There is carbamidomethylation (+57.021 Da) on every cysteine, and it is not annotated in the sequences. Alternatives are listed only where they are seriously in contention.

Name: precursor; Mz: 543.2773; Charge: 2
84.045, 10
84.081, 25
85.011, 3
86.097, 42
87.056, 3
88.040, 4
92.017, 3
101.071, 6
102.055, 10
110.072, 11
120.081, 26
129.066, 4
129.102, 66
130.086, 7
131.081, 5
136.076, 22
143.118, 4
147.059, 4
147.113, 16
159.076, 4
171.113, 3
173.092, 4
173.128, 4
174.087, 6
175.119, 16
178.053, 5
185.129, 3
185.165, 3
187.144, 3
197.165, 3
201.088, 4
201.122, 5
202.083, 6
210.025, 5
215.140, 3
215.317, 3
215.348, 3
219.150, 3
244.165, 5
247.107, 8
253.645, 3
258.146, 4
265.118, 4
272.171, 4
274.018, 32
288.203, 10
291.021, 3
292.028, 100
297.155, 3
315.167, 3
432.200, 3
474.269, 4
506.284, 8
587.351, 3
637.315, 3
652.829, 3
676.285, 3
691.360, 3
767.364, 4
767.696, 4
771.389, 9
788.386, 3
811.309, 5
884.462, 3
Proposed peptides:
1) NSLSSTFTTK | 0.90
Formula: C46H76N12O18; Calculated monoisotopic mass: 1084.5401 Da; Backbone bonds with an ion: 3 of 9; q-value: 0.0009
Peak labels: y1+ = 147.11, y7+ = 771.39, y8+ = 884.46, b2+ = 202.08, b3+ = 315.17, y1-H2O+ = 129.10, y1-NH3+ = 130.09, b3-H2O+ = 297.16, a1+ = 87.06, a2+ = 174.09, imm(K-NH3) = 84.08, imm(L/I) = 86.10, imm(F) = 120.08

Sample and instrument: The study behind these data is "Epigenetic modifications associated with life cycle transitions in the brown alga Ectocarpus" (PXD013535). Species: Ectocarpus siliculosus. Sample details: strain: Ec32; material: histones from isolated nuclei; extract: acid-extracted histones, SDS-PAGE gel band, protease digest. Proteins were cut into peptides with trypsin. Fragmentation was carried out by HCD, with Q Exactive HF-X as the instrument.